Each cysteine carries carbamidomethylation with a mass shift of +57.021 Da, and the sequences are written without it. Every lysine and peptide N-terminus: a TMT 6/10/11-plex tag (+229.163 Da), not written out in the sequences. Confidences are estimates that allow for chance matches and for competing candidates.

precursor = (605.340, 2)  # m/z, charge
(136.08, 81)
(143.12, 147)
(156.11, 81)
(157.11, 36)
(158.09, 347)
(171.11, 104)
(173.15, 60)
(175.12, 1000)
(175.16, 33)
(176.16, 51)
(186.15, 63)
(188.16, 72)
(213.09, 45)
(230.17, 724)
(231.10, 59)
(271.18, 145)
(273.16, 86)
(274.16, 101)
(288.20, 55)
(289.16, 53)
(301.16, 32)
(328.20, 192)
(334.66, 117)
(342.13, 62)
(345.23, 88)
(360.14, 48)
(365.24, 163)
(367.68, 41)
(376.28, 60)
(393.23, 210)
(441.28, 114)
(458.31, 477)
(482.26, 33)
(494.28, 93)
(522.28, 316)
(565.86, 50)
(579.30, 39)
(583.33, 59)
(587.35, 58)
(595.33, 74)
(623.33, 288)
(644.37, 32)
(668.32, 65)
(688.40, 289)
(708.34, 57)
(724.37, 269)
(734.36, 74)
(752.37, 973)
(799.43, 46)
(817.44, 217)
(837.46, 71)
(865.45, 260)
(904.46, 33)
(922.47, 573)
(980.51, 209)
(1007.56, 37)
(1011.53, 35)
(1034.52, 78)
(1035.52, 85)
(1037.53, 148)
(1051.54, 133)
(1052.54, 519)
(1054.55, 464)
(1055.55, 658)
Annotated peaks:
y1 +R: 175.12
y2 +L: 288.20
y3 +G: 345.23
y4 +L: 458.31
y5 +E: 587.35
y6 +T: 688.40
y7 +E: 817.44
b1 +Y: 393.23
b2 +E: 522.28
b3 +T: 623.33
b4 +E: 752.37
b5 +L: 865.45
b6 +G: 922.47
y1-H2O: 157.11
y1-NH3: 158.09
y2-NH3: 271.18
y3-NH3: 328.20
y4-NH3: 441.28
y7-H2O: 799.43
b4-H2O: 734.36
b6-H2O: 904.46
a1: 365.24
a2: 494.28
a3: 595.33
a4: 724.37
a5: 837.46
int(LG-CO): 143.12
int(LG): 171.11
int(ET-H2O): 213.09
int(ET): 231.10
int(ETE-H2O): 342.13
int(ETE): 360.14
imm(Y): 136.08
whole tag: 230.17
Plausible peptides:
- YETELGLR, 99%
PTMs: only the fixed ones
Elemental formula: C51[13C]4H89N12[15N]O17
Matched intensity: 69%
Backbone bonds with an ion: 7 of 7
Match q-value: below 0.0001
Species: Mus musculus
Observed mass: 1208.665 Da

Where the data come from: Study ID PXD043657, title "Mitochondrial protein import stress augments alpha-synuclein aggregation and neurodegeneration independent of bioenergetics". Species of origin: Mus musculus. The sample: material: spinal cord, Triton X-100 insoluble fraction; extract: 0.5% Triton X-100 insoluble fraction. enzyme=trypsin. Acquisition was done on Orbitrap Fusion Lumos.